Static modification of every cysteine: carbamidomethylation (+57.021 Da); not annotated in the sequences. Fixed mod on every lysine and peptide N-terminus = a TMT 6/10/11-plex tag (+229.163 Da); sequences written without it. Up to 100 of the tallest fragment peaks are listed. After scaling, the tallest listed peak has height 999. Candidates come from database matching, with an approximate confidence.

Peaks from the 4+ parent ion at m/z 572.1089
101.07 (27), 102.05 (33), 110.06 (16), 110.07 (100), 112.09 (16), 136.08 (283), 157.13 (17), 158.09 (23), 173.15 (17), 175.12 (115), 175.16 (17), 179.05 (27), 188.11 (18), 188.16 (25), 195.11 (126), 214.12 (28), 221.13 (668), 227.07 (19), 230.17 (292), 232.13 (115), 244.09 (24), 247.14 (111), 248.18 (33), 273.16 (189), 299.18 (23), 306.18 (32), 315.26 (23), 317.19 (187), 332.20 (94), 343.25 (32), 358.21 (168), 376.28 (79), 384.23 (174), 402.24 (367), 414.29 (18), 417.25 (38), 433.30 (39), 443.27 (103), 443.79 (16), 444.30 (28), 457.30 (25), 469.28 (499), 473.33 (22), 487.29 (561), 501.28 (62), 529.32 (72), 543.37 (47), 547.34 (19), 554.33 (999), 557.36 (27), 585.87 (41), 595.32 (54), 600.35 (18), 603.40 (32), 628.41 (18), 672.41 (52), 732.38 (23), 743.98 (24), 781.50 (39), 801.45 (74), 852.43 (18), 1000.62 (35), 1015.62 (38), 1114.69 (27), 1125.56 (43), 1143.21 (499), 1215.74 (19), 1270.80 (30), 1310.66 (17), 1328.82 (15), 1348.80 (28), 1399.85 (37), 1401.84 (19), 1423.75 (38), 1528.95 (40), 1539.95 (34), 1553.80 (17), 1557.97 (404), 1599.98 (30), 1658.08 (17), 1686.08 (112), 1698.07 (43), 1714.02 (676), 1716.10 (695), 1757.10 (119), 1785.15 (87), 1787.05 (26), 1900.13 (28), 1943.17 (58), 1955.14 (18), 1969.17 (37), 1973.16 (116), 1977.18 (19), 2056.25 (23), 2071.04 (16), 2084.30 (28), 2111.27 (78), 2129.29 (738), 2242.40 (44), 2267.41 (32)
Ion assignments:
y1 +R	175.12
y5	501.28
y6 +V	600.35
y10	1270.80
y11 +E	1399.85
y12 +K	1757.10
y14 +AD	1943.17
b1 +I	343.25
b2 +A	414.29
b3 +D	529.32
b4^2+ +K	443.79
b5 +E	1015.62
b6 +V	1114.69
b7 +T	1215.74
b8 +I	1328.82
b9 +K	1686.08
b10 +V	1785.15
y1-17	158.09
a1	315.26
a9	1658.08
precursor^2+	1143.21
imm E	102.05
imm R-17	112.09
cleaved tag	230.17
Ranked matches:
1. IADKEVTIKVPAGTR, probability 90%
Mods: only the fixed ones
Molecular formula: C94[13C]12H184N23[15N]3O28
Cleavages seen: 11 of 14
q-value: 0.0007
Protein match: von Willebrand factor A domain-containing protein 8 (VWA8, A3KMH1)
Stretches of unproven order: P11-T14

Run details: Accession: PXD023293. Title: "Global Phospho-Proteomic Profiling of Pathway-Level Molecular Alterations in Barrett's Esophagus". This one is from Homo sapiens. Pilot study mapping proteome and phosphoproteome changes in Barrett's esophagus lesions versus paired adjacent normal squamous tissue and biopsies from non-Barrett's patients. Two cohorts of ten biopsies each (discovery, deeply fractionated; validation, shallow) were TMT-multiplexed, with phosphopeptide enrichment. Sample conditions: material: esophageal biopsy; multiplexed: Barrett's esophagus, paired adjacent normal and non-Barrett's control biopsies. Protease used: trypsin. These spectra were measured on Q Exactive HF-X. Processing: isotope clusters collapsed and converted to charge 1; other peaks left as measured.